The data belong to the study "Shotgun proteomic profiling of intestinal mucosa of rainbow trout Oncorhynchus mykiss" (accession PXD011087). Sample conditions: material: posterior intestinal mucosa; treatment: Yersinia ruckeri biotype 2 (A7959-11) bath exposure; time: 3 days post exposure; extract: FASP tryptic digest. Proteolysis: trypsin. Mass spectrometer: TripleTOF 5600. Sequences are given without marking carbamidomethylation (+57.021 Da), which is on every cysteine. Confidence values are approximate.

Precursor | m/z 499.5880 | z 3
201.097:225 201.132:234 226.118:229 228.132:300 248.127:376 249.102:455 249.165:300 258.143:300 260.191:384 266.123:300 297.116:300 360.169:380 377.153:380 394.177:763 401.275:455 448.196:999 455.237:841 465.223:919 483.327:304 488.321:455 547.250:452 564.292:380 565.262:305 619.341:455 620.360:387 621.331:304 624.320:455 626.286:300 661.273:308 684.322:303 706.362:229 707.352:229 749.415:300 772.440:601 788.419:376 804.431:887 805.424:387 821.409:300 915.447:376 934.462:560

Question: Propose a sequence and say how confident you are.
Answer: QHQAVEGQMEVLK
How sure: 0.98
Runners-up: n/a

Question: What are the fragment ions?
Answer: 249.102 (b2-NH3+), 266.123 (b2+), 377.153 (b3-NH3+), 394.177 (b3+), 448.196 (b4-NH3+), 465.223 (b4+), 564.292 (b5+), 619.341 (y5+), 804.431 (y7+), 915.447 (y8-H2O+)

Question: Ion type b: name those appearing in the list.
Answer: b2, b3, b4 and b5.

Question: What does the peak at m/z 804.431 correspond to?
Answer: m/z 804.431 is identified as y7+, representing the last 7 residues (GQMEVLK), charge 1+.